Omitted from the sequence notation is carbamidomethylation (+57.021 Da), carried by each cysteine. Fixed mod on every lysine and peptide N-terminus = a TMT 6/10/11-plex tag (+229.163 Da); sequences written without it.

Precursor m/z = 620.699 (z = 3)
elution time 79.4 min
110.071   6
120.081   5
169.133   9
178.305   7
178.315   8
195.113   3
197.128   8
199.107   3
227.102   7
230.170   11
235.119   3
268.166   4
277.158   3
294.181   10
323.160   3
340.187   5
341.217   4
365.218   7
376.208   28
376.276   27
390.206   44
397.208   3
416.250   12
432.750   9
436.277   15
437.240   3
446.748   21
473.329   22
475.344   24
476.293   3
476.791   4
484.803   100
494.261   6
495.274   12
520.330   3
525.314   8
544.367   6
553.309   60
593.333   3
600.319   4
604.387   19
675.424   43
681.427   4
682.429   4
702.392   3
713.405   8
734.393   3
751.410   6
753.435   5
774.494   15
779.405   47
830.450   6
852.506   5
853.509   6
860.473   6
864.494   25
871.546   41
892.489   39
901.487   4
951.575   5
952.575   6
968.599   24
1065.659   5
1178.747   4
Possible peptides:
  WHPEIPPVAEVK - 99%
PTMs: only the fixed ones; Calculated monoisotopic mass: 1859.0711 Da; Neutral mass: 1859.075 Da
Annotated peaks: {"imm H": 110.071, "internal PV-CO": 169.133, "internal PP": 195.113, "internal PV": 197.128, "internal PE-CO": 199.107, "internal PE": 227.102, "whole tag": 230.170, "internal HP": 235.119, "internal PVA": 268.166, "b2^2": 277.158, "y3-NH3^2": 294.181, "internal PEI": 340.187, "internal PPVA": 365.218, "y1": 376.276, "b4^2": 390.206, "internal PVAE": 397.208, "b1": 416.250, "y6^2": 436.277, "internal PEIP": 437.240, "b5^2": 446.748, "y2": 475.344, "y7-NH3^2": 476.293, "y7^2": 484.803, "internal PPVAE": 494.261, "b6^2": 495.274, "a2": 525.314, "b2": 553.309, "b8^2": 593.333, "y3": 604.387, "y4": 675.424, "a4": 751.410, "y5": 774.494, "b4": 779.405, "a5": 864.494, "y6": 871.546, "b5": 892.489, "y7-NH3": 951.575, "y7": 968.599}
Probable co-eluting peptide: TPLPDVVIIHAPK (3+), giving y2 473.329, y3 544.367, y4 681.427, b5 753.435, b6 852.506

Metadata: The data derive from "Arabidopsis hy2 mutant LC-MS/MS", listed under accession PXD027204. In terms of species, the sample is from Arabidopsis thaliana. The sample: strain: Col-4; material: seedlings; genotype: wild type; medium: half-strength Murashige and Skoog, 1% sucrose, agar; fraction: 5. Digestion was done with trypsin. The spectra come from Orbitrap Fusion Lumos, and fragmentation was by HCD.